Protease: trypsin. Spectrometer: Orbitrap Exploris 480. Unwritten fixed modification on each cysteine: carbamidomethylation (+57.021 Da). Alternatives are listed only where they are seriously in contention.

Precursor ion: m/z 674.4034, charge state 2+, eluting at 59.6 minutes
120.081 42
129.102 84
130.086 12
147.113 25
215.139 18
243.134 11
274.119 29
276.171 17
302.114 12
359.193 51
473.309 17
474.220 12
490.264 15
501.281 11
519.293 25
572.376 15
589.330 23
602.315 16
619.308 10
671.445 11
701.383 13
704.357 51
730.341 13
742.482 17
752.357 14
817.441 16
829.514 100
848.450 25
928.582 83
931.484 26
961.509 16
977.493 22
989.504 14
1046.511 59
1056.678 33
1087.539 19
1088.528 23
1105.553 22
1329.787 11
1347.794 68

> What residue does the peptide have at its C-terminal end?
Lysine, i.e. K.

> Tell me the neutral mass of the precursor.
The expression (m/z − 1.00728) × 2 evaluates to 1346.792 Da.

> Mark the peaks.
147.113 y_1 +K, 473.309 y_5, 572.376 y_6 +V, 671.445 y_7 +V, 742.482 y_8 +A, 829.514 y_9 +S, 928.582 y_10 +V, 1056.678 y_11 +K, 519.293 b_5, 129.102 y_1-H2O, 130.086 y_1-NH3, 274.119 b_3-H2O, 501.281 b_5-H2O, 1347.794 parent, 120.081 imm. F

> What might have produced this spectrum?
GSFKVSAVVGGLVK - 99%

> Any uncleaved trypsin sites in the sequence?
Number missed: 1, directly after K4.

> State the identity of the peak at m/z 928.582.
Ion y_10 is the peak at m/z 928.582: the last 10 residues (VSAVVGGLVK), charge 1+.

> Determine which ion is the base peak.
The peak at m/z 829.514 is assigned to y_9, which represents the last 9 residues (SAVVGGLVK), charge 1+.

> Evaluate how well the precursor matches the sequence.
Error 0.0 ppm vs. calculated m/z 674.4034.